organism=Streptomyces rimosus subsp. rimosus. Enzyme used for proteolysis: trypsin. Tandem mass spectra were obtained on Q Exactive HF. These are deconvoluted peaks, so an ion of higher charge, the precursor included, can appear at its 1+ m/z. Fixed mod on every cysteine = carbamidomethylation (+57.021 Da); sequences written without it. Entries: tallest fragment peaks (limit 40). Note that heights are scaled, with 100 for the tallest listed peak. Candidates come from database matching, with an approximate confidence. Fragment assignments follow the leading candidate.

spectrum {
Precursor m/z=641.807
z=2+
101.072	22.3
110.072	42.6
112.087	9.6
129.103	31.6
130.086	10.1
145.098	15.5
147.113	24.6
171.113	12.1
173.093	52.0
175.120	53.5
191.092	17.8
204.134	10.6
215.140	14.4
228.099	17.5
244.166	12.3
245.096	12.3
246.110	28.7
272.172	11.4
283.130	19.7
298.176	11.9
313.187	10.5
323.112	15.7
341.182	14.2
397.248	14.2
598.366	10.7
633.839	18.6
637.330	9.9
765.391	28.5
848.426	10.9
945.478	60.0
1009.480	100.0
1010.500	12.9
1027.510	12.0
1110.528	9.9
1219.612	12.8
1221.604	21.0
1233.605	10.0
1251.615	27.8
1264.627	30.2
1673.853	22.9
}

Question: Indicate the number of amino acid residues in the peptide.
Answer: The peptide has 11 residues.

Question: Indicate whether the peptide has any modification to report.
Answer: Yes, record oxidation on M5.

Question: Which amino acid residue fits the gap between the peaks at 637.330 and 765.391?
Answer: Difference 128.061, in line with glutamine (Q) (residue mass 128.059).

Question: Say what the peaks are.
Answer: 175.120 [y(1)], 637.330 [y(5)], 765.391 [y(6)], 1009.480 [y(8)], 1110.528 [y(9)], 173.093 [b(2)], 848.426 [y(7)-CH4SO], 945.478 [y(8)-CH4SO], 145.098 [a(2)], 101.072 [imm. Q], 112.087 [imm. R-NH3]

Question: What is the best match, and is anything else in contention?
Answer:
* TATPM[Oxidation]QESVFR | 0.99

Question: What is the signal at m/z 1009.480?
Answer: Ion: y(8). m/z: 1009.480. Corresponds to the last 8 residues (PMQESVFR), charge 1+.